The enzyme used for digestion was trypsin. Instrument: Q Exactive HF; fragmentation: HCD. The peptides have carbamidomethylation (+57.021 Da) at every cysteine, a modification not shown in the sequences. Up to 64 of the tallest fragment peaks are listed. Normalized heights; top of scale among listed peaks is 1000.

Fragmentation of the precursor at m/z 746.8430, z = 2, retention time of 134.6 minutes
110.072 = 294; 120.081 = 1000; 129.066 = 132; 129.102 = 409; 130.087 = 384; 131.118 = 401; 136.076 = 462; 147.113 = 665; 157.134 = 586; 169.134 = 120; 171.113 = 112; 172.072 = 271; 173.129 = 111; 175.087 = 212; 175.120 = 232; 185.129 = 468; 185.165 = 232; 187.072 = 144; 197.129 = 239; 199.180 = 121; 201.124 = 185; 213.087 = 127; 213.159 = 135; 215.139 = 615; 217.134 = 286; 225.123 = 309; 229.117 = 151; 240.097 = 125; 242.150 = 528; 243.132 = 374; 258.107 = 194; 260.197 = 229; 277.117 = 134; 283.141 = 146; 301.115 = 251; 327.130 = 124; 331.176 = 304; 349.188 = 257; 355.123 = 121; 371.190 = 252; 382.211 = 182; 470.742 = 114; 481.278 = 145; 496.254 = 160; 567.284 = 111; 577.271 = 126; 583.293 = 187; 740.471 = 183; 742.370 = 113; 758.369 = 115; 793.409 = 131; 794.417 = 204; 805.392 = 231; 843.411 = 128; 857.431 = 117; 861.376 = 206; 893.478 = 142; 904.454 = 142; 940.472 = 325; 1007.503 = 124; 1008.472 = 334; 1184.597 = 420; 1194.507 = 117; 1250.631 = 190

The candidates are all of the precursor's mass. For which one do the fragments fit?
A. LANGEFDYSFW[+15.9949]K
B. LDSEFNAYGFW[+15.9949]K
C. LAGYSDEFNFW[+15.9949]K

Answer: A

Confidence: probable, 90%
Marked peaks: 120.081 imm. F; 129.102 y1-H2O; 130.087 y1-NH3; 136.076 imm. Y; 147.113 y1; 157.134 a2; 185.129 b2; 301.115 int. NGE; 331.176 y2-H2O; 349.188 y2; 496.254 y3; 583.293 y4; 861.376 y6; 1194.507 y9